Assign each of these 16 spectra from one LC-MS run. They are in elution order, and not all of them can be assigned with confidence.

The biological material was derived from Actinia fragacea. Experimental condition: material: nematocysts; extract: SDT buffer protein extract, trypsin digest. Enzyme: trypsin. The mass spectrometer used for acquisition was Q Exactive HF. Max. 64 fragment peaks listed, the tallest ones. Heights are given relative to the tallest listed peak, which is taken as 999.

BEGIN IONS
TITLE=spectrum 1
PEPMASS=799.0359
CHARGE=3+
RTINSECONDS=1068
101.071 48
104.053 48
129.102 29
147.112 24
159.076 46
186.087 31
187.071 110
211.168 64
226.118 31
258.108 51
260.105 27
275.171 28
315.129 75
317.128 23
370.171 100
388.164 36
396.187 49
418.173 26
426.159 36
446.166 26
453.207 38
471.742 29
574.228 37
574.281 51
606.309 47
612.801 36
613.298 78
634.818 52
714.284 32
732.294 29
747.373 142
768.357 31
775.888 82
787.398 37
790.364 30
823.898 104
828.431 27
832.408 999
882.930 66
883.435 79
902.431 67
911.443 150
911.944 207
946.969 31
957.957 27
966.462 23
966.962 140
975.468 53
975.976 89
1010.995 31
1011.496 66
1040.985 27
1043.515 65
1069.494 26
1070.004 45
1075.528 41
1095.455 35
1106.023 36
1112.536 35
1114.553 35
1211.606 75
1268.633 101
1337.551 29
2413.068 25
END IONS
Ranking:
#1 GEAGMQGTP[+15.9949]GPQGPAGAQGRP[+15.9949]GEAGK (75%)
#2 other (25%)
Annotated peaks: [(101.071, "imm Q"), (104.053, "imm M"), (129.102, "y1-H2O"), (147.112, "y1"), (159.076, "a2"), (186.087, "QG internal"), (187.071, "b2"), (226.118, "PQ internal"), (258.108, "b3"), (260.105, "MQ internal"), (275.171, "y3"), (315.129, "b4"), (317.128, "GMQ internal"), (388.164, "AGMQ internal"), (396.187, "P[+15.9949]GPQ internal"), (418.173, "a5"), (446.166, "b5"), (453.207, "P[+15.9949]GPQG internal"), (574.228, "b6"), (574.281, "y6"), (606.309, "y13^2+"), (634.818, "y14^2+"), (714.284, "b8-H2O"), (732.294, "b8"), (747.373, "y16^2+"), (775.888, "y17^2+"), (787.398, "y8"), (823.898, "y18-NH3^2+"), (832.408, "y18^2+"), (882.930, "y19^2+"), (883.435, "y19^2+ iso1"), (911.443, "y20^2+"), (911.944, "y20^2+ iso1"), (966.462, "y21-H2O^2+"), (966.962, "y21-NH3^2+"), (975.468, "y21^2+"), (975.976, "y21^2+ iso1"), (1040.985, "y22^2+"), (1043.515, "y11"), (1069.494, "y23^2+"), (1070.004, "y23^2+ iso1"), (1114.553, "y12"), (1211.606, "y13"), (1268.633, "y14")]

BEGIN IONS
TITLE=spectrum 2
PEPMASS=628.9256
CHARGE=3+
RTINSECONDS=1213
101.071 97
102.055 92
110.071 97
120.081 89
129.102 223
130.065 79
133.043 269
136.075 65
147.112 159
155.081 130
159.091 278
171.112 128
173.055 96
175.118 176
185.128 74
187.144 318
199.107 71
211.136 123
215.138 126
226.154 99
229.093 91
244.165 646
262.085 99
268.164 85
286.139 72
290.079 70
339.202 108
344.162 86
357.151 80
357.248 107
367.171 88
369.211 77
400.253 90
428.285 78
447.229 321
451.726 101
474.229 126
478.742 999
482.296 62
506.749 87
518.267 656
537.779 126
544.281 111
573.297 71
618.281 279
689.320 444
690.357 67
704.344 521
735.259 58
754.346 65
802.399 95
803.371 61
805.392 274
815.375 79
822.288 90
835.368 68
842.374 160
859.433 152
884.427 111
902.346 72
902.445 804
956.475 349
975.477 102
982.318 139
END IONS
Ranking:
#1 C[+57.0215]EDKDSSC[+57.0215]PTWASQGR via the M+1 peak (99%)
Annotated peaks: [(101.071, "imm Q"), (102.055, "imm E"), (133.043, "a1"), (159.091, "imm W"), (175.118, "y1"), (262.085, "a2"), (290.079, "b2"), (344.162, "y6-NH3^2+"), (447.229, "y4"), (451.726, "y8^2+"), (518.267, "y5"), (704.344, "y6"), (735.259, "b6"), (805.392, "y7"), (822.288, "b7"), (884.427, "y8-H2O"), (902.445, "y8"), (982.318, "b8")]

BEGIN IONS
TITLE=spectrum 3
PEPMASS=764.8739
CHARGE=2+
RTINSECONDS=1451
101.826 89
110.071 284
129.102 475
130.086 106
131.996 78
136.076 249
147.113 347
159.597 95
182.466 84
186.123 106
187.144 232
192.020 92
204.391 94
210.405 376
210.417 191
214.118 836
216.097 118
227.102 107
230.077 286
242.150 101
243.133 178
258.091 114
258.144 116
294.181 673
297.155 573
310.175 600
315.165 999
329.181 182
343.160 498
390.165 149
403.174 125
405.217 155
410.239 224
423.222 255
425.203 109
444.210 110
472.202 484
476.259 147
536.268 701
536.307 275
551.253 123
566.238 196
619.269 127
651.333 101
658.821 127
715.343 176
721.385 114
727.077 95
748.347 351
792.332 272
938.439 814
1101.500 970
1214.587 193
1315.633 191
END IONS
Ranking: no reliable match

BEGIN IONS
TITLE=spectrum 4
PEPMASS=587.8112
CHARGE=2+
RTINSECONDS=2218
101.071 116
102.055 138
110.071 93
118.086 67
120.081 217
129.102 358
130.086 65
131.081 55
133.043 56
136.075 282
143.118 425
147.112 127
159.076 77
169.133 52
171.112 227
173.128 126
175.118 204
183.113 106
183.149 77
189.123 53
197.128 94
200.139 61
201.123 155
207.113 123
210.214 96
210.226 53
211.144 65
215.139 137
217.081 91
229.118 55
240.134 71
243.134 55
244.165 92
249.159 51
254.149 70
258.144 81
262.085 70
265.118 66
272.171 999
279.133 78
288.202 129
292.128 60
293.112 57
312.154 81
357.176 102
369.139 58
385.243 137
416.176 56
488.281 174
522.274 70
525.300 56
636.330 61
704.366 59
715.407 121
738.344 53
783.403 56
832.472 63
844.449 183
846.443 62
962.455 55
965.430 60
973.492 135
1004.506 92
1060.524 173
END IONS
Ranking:
#1 LSEEQVAELR via the M+1 peak (99%)
Annotated peaks: [(101.071, "imm Q"), (102.055, "imm E"), (173.128, "a2"), (175.118, "y1"), (183.113, "b2-H2O"), (201.123, "b2"), (288.202, "y2"), (312.154, "b3-H2O"), (357.176, "EQV internal"), (488.281, "y4"), (715.407, "y6"), (844.449, "y7"), (973.492, "y8"), (1060.524, "y9")]

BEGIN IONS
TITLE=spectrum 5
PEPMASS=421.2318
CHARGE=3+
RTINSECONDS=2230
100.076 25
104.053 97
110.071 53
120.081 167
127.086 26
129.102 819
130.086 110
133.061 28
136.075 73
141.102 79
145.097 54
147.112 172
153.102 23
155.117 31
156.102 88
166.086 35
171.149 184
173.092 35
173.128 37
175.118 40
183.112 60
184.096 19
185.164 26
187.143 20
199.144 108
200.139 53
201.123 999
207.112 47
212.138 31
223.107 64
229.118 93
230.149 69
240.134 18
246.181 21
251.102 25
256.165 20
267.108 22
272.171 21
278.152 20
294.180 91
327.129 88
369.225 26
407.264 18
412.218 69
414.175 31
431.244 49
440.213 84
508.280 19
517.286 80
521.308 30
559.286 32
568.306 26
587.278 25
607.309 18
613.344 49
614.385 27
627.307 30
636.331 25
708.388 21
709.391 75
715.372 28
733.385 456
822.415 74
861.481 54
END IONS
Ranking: no peptide assigned

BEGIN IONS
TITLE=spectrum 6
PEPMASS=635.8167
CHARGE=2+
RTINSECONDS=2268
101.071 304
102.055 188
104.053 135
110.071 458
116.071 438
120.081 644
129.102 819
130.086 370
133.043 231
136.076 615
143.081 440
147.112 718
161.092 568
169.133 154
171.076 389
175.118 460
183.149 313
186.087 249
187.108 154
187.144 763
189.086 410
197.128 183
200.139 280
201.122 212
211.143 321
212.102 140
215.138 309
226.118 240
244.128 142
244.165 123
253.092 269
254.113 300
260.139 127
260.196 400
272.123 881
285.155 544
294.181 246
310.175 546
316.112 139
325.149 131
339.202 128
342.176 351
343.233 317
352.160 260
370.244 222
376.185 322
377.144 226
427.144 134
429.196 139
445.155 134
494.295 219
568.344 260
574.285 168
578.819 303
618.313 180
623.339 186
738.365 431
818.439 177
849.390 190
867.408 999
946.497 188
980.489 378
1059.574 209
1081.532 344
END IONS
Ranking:
#1 STTLEDEALYK via the M+1 peak (99%)
Annotated peaks: [(102.055, "imm E"), (129.102, "y1-H2O"), (130.086, "y1-NH3"), (136.076, "imm Y"), (147.112, "y1"), (161.092, "a2"), (171.076, "b2-H2O"), (189.086, "b2"), (272.123, "b3-H2O"), (310.175, "y2"), (316.112, "DEA internal"), (429.196, "DEAL internal"), (445.155, "EDEA internal"), (494.295, "y4"), (623.339, "y5"), (738.365, "y6"), (849.390, "y7-H2O"), (867.408, "y7"), (980.489, "y8"), (1081.532, "y9")]

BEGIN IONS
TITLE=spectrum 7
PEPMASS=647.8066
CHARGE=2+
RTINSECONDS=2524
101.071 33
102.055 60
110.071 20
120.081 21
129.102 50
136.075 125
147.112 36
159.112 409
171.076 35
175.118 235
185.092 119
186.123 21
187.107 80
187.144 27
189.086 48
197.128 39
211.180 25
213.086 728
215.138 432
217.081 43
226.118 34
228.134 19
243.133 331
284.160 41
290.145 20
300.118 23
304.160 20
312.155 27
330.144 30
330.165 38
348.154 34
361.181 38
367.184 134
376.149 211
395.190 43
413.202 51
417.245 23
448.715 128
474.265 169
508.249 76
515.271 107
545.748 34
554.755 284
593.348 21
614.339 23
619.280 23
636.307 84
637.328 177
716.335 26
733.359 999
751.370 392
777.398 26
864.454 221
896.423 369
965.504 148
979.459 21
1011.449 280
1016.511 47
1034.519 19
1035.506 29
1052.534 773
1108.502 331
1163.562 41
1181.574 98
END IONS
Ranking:
#1 SVPDYPQFADR (99%)
Annotated peaks: [(101.071, "imm Q"), (120.081, "imm F"), (136.075, "imm Y"), (159.112, "a2"), (175.118, "y1"), (185.092, "PD-CO internal"), (187.107, "b2"), (197.128, "VP internal"), (213.086, "PD internal"), (226.118, "PQ internal"), (284.160, "b3"), (290.145, "y2"), (312.155, "VPD internal"), (361.181, "y3"), (367.184, "y6^2+"), (376.149, "PDY internal"), (448.715, "y7^2+"), (508.249, "y4"), (545.748, "y9-H2O^2+"), (554.755, "y9^2+"), (619.280, "y5-NH3"), (636.307, "y5"), (716.335, "y6-NH3"), (733.359, "y6"), (896.423, "y7"), (1011.449, "y8"), (1108.502, "y9")]

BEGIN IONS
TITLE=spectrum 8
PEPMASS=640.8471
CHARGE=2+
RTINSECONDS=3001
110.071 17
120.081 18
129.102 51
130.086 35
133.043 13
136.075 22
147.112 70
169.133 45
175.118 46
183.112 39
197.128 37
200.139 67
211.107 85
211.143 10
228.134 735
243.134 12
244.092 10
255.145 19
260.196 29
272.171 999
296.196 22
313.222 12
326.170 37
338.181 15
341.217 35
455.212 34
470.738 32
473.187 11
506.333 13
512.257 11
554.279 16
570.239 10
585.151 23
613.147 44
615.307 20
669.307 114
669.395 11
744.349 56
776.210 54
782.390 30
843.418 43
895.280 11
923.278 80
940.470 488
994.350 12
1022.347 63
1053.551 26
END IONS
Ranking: no confident match

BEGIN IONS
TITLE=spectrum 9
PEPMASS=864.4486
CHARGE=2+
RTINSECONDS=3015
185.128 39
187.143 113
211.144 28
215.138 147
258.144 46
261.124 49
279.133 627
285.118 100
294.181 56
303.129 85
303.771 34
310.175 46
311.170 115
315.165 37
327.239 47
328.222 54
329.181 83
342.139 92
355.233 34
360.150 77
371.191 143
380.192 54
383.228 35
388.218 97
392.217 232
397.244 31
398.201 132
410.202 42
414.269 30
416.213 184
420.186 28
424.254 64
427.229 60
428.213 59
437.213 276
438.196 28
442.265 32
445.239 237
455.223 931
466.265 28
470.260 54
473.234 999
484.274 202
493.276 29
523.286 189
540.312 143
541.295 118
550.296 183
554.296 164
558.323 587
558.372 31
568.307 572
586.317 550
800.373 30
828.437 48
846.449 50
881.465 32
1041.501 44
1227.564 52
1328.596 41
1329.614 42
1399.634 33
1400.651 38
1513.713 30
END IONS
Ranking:
#1 TILATGEC[+57.0215]GSLTNVYK via the M+1 peak (80%)
#2 other (20%)
Annotated peaks: [(187.143, "a2"), (215.138, "b2"), (310.175, "y2"), (328.222, "b3"), (392.217, "y3-NH3"), (523.286, "y4"), (881.465, "y8"), (1041.501, "y9"), (1227.564, "y11")]

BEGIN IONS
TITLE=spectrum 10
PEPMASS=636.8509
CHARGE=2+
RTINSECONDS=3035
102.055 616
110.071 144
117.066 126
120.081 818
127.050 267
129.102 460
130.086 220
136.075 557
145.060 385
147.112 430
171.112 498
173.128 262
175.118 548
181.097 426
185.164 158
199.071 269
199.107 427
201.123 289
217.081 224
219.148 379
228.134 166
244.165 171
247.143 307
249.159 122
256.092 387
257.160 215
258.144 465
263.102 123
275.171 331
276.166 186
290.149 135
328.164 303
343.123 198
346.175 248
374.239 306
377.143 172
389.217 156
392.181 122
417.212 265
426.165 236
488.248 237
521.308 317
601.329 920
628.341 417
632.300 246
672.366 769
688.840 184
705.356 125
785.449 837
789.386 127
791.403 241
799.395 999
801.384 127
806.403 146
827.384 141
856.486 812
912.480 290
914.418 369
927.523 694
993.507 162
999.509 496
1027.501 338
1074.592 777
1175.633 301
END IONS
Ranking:
#1 PTFAALAPTVER (99%)
Annotated peaks: [(102.055, "imm E"), (120.081, "imm F"), (171.112, "a2"), (173.128, "TV-CO internal"), (175.118, "y1"), (181.097, "b2-H2O"), (199.107, "b2"), (201.123, "TV internal"), (290.149, "FAA internal"), (328.164, "b3-H2O"), (346.175, "b3"), (389.217, "a4"), (417.212, "b4"), (488.248, "b5"), (601.329, "b6"), (628.341, "precursor-NH3^2+"), (672.366, "b7"), (785.449, "y7"), (856.486, "y8"), (927.523, "y9"), (1074.592, "y10"), (1175.633, "y11")]

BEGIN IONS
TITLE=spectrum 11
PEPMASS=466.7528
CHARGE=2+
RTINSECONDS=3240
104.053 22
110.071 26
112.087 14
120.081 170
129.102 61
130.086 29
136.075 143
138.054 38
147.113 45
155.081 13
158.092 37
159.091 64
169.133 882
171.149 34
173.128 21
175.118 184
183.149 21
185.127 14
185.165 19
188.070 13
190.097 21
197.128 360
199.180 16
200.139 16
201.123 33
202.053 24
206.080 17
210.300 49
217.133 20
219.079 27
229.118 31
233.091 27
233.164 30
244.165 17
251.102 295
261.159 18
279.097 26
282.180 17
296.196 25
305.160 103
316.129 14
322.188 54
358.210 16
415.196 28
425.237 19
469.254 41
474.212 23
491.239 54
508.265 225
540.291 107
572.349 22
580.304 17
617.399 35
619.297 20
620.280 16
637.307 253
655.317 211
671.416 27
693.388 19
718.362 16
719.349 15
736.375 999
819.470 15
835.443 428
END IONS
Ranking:
#1 PVVEWFR (99%)
Annotated peaks: [(112.087, "imm R-NH3"), (120.081, "imm F"), (158.092, "y1-NH3"), (159.091, "imm W"), (169.133, "a2"), (175.118, "y1"), (197.128, "b2"), (201.123, "VE-CO internal"), (229.118, "VE internal"), (296.196, "b3"), (305.160, "y2-NH3"), (316.129, "EW internal"), (322.188, "y2"), (415.196, "VEW internal"), (425.237, "b4"), (491.239, "y3-NH3"), (508.265, "y3"), (619.297, "y4-H2O"), (620.280, "y4-NH3"), (637.307, "y4"), (718.362, "y5-H2O"), (719.349, "y5-NH3"), (736.375, "y5"), (835.443, "y6")]

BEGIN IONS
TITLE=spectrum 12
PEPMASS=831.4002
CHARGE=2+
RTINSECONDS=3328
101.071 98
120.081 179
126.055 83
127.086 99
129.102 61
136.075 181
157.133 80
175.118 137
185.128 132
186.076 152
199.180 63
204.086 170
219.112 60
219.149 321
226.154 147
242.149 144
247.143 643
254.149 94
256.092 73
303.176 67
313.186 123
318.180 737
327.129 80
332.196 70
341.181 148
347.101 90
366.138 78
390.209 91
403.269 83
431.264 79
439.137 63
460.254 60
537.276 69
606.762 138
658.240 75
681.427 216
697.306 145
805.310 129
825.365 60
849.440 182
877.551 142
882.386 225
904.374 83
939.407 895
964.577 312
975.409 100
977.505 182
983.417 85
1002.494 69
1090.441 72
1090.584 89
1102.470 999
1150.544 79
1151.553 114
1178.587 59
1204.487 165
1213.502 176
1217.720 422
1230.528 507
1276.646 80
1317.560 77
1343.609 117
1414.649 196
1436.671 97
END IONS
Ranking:
#1 VFALQYGGQC[+57.0215]FSGAR via the M+1 peak (99%)
Annotated peaks: [(101.071, "imm Q"), (120.081, "imm F"), (136.075, "imm Y"), (157.133, "AL-CO internal"), (175.118, "y1"), (185.128, "AL internal"), (219.112, "FA internal"), (219.149, "a2"), (242.149, "LQ internal"), (247.143, "b2"), (303.176, "y3"), (313.186, "ALQ internal"), (318.180, "b3"), (332.196, "FAL internal"), (390.209, "y4"), (403.269, "a4"), (431.264, "b4"), (460.254, "FALQ internal"), (537.276, "y5"), (606.762, "y11-H2O^2+"), (697.306, "y6"), (825.365, "y7"), (882.386, "y8"), (939.407, "y9"), (1102.470, "y10"), (1213.502, "y11-NH3"), (1230.528, "y11"), (1343.609, "y12"), (1414.649, "y13")]

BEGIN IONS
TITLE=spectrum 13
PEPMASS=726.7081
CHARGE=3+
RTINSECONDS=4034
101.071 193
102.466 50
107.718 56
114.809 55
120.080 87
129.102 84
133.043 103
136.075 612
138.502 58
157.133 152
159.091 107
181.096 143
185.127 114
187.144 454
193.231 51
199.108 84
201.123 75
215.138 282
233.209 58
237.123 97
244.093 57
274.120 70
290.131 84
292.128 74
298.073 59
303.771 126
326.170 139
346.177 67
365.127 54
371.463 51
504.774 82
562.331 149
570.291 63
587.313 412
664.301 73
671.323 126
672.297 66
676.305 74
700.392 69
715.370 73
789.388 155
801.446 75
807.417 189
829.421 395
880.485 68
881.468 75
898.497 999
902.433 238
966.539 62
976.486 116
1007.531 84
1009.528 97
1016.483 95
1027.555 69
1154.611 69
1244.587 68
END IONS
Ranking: none found

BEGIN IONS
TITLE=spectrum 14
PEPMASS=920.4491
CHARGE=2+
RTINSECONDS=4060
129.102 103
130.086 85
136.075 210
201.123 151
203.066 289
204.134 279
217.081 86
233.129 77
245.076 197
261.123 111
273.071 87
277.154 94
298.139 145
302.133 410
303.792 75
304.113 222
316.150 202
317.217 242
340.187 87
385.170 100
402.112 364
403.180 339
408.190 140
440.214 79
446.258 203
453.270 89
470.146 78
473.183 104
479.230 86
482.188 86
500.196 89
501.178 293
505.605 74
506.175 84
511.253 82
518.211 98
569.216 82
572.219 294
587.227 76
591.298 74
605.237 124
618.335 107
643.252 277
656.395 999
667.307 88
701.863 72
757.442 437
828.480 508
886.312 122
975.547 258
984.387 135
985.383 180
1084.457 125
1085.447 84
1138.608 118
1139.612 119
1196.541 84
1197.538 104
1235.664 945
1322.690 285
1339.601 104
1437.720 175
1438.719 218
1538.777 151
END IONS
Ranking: not identified

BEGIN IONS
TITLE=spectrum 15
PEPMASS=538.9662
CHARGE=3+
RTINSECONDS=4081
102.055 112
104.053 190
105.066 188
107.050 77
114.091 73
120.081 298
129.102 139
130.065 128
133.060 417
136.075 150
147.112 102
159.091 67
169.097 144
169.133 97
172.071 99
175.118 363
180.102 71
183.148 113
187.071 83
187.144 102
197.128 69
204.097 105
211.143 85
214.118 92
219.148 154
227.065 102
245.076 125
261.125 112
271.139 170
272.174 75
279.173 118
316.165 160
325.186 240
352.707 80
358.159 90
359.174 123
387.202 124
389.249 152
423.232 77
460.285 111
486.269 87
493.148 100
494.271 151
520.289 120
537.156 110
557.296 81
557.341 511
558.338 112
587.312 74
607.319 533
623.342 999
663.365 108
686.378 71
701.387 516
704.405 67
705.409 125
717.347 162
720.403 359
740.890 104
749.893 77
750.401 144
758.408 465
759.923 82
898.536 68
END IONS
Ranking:
#1 VNGVPLDLVEPATLR with a sodium ion in place of a proton (+21.982 Da); the site is not settled (90%)
Annotated peaks: [(102.055, "imm E"), (175.118, "y1"), (214.118, "b2"), (271.139, "b3"), (279.173, "y5^2+"), (389.249, "y3"), (460.285, "y4"), (557.341, "y5"), (623.342, "y11^2+"), (686.378, "y6"), (701.387, "y13^2+"), (717.347, "b7"), (749.893, "y14-NH3^2+"), (758.408, "y14^2+"), (898.536, "y8")]

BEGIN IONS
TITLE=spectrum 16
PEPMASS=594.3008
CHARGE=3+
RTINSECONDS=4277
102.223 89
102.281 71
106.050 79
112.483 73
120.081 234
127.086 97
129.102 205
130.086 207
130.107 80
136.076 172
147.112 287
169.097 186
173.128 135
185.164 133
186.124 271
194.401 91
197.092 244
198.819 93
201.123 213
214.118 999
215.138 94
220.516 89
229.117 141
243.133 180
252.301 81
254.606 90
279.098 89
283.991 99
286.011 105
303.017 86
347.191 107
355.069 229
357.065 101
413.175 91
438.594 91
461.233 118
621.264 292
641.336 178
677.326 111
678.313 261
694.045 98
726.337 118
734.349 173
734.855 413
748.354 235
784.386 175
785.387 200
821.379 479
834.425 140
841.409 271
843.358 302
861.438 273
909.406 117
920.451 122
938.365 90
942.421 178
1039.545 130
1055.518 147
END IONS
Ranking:
#1 VNVLNDALVSIC[+57.0215]NAEK and a sodium ion in place of a proton (+21.982 Da), position not fixed by the fragments (90%)
Annotated peaks: [(129.102, "y1-H2O"), (130.086, "y1-NH3"), (147.112, "y1"), (173.128, "SI-CO internal"), (186.124, "a2"), (197.092, "b2-NH3"), (201.123, "SI internal"), (214.118, "b2"), (347.191, "y3"), (461.233, "y4"), (621.264, "y5"), (677.326, "b6"), (678.313, "y12^2+"), (726.337, "y13-NH3^2+"), (734.349, "y6"), (734.855, "y13^2+"), (748.354, "b7"), (784.386, "y14^2+"), (821.379, "y7"), (841.409, "y15^2+"), (861.438, "b8"), (920.451, "y8")]